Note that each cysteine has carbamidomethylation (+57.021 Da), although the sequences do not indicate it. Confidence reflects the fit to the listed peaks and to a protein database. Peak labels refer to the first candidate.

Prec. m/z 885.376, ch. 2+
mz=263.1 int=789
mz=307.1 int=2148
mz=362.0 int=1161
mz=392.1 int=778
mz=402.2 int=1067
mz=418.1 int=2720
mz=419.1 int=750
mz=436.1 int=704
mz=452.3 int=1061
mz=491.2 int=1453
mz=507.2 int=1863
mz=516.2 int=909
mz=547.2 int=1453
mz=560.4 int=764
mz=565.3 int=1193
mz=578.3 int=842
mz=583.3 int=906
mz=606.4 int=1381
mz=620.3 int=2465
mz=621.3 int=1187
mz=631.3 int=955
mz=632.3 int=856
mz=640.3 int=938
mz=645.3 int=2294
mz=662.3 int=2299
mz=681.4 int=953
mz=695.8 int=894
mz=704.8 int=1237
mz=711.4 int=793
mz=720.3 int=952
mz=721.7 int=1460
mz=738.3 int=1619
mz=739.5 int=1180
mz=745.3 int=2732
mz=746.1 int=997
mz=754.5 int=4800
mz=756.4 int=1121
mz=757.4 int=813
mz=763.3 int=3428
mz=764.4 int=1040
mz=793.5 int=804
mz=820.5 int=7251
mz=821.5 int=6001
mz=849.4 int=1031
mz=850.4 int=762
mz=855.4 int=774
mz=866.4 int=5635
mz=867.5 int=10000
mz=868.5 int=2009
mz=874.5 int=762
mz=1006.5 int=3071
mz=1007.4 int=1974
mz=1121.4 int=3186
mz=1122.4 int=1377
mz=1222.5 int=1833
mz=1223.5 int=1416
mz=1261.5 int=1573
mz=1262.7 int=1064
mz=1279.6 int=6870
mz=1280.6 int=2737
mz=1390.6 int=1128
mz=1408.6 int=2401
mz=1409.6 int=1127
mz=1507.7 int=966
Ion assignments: b2 263.1, y3 418.1, y3 M+1 419.1, b4 491.2, y4 547.2, b6-H2O 631.3, y11²⁺ 640.3, y5-NH3 645.3, y5 662.3, y12²⁺ 704.8, y6-H2O or y13-H2O²⁺ 745.3, y13²⁺ 754.5, y6 763.3, y7-NH3 874.5, y8 1006.5, b9 1007.4, y9 1121.4, y9 M+1 1122.4, y10 1222.5, y11 1279.6, y11 M+1 1280.6, y12 1408.6, y12 M+1 1409.6, y13 1507.7
ID: VYVEGTDDQTDEQDR
P(correct): 99%
Other candidates: none
Formula: C71H108N20O33 | Calculated mass: 1768.7388 Da | Share of listed intensity explained: 43% | Species: Thermaerobacillus caldiproteolyticus | Precursor neutral mass: 1768.737 Da | Order taken from the database: V1-Y2, D8-Q9, Q13-R15

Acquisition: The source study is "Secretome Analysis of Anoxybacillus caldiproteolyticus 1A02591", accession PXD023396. The sample originates from Thermaerobacillus caldiproteolyticus. Secreted proteases of a thermophilic deep-sea hydrothermal vent bacterium were surveyed to understand its role in organic nitrogen degradation. The strain was grown in casein medium and the culture supernatant proteome was analysed in a single run. Conditions of this sample: strain: 1A02591; material: culture supernatant (secretome); medium: casein medium (0.3% casein, 0.2% yeast extract, artificial seawater, pH 7.5); time: 12 h growth at 55°C; extract: TCA/acetone precipitated proteins, trypsin digest; genome: JAEILW000000000. Proteins were digested with trypsin. These are CID spectra acquired on LTQ Orbitrap Elite. Expect fragment mass errors of up to 0.5 m/z.